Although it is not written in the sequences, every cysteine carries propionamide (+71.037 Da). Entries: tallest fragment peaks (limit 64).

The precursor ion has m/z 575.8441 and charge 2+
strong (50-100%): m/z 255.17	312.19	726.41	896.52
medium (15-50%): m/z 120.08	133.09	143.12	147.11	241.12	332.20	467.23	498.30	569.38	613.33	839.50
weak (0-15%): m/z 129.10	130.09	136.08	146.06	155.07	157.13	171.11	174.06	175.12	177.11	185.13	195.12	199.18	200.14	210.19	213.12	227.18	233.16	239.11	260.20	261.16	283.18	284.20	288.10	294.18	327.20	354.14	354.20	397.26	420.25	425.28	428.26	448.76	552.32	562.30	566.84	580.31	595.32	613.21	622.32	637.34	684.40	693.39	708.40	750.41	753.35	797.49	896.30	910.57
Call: (fo)-ILGLLDTHLK
Estimated probability: 85%
Alternative assignments: none of these (prob. 15%)
Modified residues: formylation on the N-terminus; Error: -1.8 ppm; Bond coverage: 8 of 9; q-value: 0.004; Source protein: Elongation factor 1-gamma (Eef1g, Q9D8N0); Taxon: Mus musculus; Precursor neutral mass: 1149.674 Da; Residues whose order the peaks leave open: I1-L2
Fragment matches:
312.19 b3
726.41 y6
896.52 y8
255.17 b2
613.33 y5
498.30 y4
839.50 y7
147.11 y1
143.12 internal LG-CO
467.23 internal LDTH
397.26 y3
425.28 b4
227.18 a2
354.14 internal DTH
448.76 y8^2
260.20 y2
171.11 internal LG
129.10 y1-H2O
566.84 precursor-H2O^2
708.40 y6-H2O
130.09 y1-NH3
420.25 y7^2
284.20 a3
595.32 y5-H2O
239.11 internal TH
294.18 b3-H2O

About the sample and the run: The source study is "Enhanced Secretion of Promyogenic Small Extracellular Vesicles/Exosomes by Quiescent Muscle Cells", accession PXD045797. The sample under study is from Mus musculus. Conditions of this sample: strain: C2C12A2 myoblast subclone; material: small extracellular vesicles (exosomes) from culture supernatant; extract: ultracentrifugation exosome pellet, SDS-PAGE in-gel trypsin digest. The protease here was trypsin. The fragmentation method was HCD, and the measurements were made on Orbitrap Exploris 240.